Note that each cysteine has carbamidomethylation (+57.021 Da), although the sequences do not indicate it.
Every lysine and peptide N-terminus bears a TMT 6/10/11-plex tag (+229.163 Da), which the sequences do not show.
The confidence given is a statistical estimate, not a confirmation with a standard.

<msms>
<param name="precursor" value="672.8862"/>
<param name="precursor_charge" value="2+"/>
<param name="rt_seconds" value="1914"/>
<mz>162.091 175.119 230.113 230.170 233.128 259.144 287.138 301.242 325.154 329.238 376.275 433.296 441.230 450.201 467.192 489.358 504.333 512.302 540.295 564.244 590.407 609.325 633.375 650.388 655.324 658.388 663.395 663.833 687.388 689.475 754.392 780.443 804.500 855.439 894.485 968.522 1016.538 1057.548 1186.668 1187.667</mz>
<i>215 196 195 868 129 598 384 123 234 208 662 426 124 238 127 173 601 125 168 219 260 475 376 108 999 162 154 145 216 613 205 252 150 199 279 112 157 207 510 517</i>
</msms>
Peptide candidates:
#1 VVSGDLAEVAR (0.90)
Modified residues: only the fixed ones
Chemical formula: C55[13C]4H102N15[15N]O19
Monoisotopic mass: 1343.7612 Da
Precursor mass error: -2.5 ppm
Matched intensity: 16%
Cleavages seen: 3 of 10
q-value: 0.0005
Protein: DUF2239 family protein (E8L03_08540, A0ABX6NGY8)
Position in protein: 19-29
Neutral mass: 1343.758 Da
Residues the ladder does not order: V2-D5, L6-A10
Annotated peaks: 175.119 y1; 658.388 y6; 1016.538 y10; 329.238 b1; 687.388 b5; 301.242 a1; 230.170 tag ion

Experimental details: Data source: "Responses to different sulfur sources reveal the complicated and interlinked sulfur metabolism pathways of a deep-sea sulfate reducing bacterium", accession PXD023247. Material from Oceanidesulfovibrio marinus was analysed. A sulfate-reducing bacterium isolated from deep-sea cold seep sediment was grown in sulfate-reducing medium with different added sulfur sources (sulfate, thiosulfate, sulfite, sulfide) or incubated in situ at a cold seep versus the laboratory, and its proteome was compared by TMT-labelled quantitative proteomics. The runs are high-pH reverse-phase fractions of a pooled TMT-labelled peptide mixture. Sample details: run type: fraction series; strain: CS1; material: cells. The peptides result from digestion with trypsin. Precursors were fragmented using HCD; instrument: Q Exactive Plus.